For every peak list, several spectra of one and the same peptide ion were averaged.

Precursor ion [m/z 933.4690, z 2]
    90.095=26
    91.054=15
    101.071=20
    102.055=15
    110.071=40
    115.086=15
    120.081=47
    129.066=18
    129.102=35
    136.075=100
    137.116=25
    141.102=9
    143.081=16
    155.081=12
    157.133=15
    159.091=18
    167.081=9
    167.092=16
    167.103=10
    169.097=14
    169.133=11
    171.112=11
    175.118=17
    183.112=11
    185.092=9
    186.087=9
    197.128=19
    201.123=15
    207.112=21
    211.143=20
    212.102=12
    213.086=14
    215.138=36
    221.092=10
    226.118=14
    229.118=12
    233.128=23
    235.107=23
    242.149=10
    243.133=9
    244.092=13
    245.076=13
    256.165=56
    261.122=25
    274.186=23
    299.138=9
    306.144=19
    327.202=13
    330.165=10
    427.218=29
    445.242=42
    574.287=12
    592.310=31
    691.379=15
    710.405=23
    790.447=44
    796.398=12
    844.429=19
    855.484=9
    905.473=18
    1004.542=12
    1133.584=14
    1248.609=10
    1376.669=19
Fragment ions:
ion	m/z
y3	445.242
y4	592.310
y5	691.379
y6	790.447
y7	905.473
y8	1004.542
y9	1133.584
y10	1248.609
y12	1376.669
b2	143.081
b3	256.165
b4	327.202
a2	115.086
int. GAD	244.092
imm. E	102.055
imm. F	120.081
imm. Y	136.075
Sequences that fit:
#1 AAIAYGADEVDVVFPYR[Label:13C(6)15N(4)] (prob. 99%)
Modified residues: a heavy SILAC label on R17 | Chemical formula: C80[13C]6H126N16[15N]4O26 | Explained intensity: 38% | Bonds covered: 12 of 16 | From protein: Deoxyribose-phosphate aldolase (deoC, P0A6L0) | Taxon: Escherichia coli | Order not fixed by the main ion series: G6-A7, P15-R17

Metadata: Organism: Escherichia coli. Which fragmentation method? HCD.